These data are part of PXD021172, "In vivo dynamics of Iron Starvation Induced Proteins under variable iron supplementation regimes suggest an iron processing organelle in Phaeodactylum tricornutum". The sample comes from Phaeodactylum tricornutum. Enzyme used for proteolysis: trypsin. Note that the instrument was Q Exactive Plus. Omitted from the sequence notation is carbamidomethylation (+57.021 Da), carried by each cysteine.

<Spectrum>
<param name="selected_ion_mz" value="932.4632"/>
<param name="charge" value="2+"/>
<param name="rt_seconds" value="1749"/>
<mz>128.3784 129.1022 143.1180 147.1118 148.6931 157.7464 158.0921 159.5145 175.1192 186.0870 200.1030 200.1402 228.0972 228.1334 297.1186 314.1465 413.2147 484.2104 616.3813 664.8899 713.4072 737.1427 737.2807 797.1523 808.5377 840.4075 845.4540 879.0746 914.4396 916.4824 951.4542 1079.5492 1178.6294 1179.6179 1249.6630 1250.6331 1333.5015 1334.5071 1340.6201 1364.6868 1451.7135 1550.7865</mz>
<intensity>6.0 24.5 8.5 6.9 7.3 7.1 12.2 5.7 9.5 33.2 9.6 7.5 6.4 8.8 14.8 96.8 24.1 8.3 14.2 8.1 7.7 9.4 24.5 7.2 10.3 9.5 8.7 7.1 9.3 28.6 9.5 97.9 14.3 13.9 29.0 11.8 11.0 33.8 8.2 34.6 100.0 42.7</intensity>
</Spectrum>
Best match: NAQVSDAVYANDEALRK - confident, 99%
PTMs: none
Matched intensity: 73%
Observed mass: 1862.912 Da
Residues whose order the peaks leave open: N1-A2, N11-D12, E13-R16
Fragment ions: 129.1022 y1-H2O+, 147.1118 y1+, 158.0921 a2+, 186.0870 b2+, 200.1030 int AQ, 200.1402 int QV-CO, 228.1334 int QV, 297.1186 b3-NH3+, 314.1465 b3+, 413.2147 b4+, 616.3813 y5+, 713.4072 y6-H2O+, 845.4540 y7+, 916.4824 y8+, 1079.5492 y9+, 1178.6294 y10+, 1249.6630 y11+, 1364.6868 y12+, 1451.7135 y13+, 1550.7865 y14+